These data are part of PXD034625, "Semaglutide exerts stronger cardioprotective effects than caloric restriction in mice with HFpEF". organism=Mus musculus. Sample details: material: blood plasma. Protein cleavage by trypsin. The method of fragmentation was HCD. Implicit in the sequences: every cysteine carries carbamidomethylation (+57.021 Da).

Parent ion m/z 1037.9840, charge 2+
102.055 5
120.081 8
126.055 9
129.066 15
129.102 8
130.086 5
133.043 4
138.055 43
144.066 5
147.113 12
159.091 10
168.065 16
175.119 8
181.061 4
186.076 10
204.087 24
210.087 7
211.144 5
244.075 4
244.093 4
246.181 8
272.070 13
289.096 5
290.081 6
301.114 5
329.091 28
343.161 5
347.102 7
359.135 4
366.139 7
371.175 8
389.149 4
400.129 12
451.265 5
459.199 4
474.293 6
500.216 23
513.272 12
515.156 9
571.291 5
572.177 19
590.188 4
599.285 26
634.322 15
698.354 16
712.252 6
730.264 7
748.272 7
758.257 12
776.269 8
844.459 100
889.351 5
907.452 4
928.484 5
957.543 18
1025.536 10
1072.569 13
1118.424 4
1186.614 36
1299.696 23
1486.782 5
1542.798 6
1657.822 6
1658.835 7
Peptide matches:
1. ECGADGWINDIPLCEVVK [99%]
Calculated monoisotopic mass: 2073.9500 Da | Measured neutral mass: 2073.953 Da | Stretches of unproven order: E1-C2, P12-L13, E15-V16
Marked peaks:
102.055 → a1
129.066 → int GA
129.102 → y1-H2O
130.086 → y1-NH3
133.043 → immonium C(cam)
147.113 → y1
159.091 → immonium W
211.144 → int IP
244.093 → int GAD
246.181 → y2
272.070 → b2-H2O
289.096 → int CGA
290.081 → b2
301.114 → int GADG
329.091 → b3-H2O
343.161 → int IND
347.102 → b3
359.135 → int DGW
371.175 → int PLC
389.149 → int CEV
400.129 → b4-H2O
474.293 → y4
500.216 → int PLCE
515.156 → b5-H2O
572.177 → b6-H2O
590.188 → b6
599.285 → int PLCEV
634.322 → y5
698.354 → int PLCEVV
748.272 → a7
758.257 → b7-H2O
776.269 → b7
844.459 → y7
889.351 → b8
957.543 → y8
1072.569 → y9
1118.424 → b10
1186.614 → y10
1299.696 → y11
1542.798 → y13
1657.822 → y14
1658.835 → y14 13C